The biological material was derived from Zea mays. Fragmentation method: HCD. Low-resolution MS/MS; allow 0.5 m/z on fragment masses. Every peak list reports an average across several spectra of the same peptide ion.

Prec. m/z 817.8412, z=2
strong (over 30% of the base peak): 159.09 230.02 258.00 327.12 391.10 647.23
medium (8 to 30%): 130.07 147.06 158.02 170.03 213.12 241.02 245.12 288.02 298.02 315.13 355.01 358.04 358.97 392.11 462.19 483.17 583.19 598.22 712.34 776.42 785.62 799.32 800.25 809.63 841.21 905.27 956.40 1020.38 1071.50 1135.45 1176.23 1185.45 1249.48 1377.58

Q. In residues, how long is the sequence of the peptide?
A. Length: 16 residues.

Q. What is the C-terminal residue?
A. Lysine (K)

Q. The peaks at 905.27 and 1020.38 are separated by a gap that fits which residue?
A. A difference of 115.11 is observed; it matches aspartate (D), residue mass 115.03.

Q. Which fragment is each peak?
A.
147.06  y1 +K
391.10  y3 +PM(+15.99)
462.19  y4 +A
647.23  y7 +GGA
776.42  y8 +E
905.27  y9 +E
1020.38  y10 +D
1135.45  y11 +D
1249.48  y12 +N
1377.58  y14 +GA
258.00  b2 +WA
315.13  b3 +G
130.07  y1-NH3
483.17  b5-NH3
598.22  b6-NH3
712.34  b7-H2O
841.21  b8-H2O
230.02  a2
358.04  a4
809.63  prec-NH3^2+
392.11  y3 M+1

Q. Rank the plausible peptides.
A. WAGANDDEEGGAAPM(+15.99)K [0.99]

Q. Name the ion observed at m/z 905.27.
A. Identity of m/z 905.27: y9 - the last 9 residues (EEGGAAPMK), charge 1+.

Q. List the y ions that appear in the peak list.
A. y1, y3, y4, y7, y8, y9, y10, y11, y12 and y14.

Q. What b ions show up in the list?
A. b2 and b3.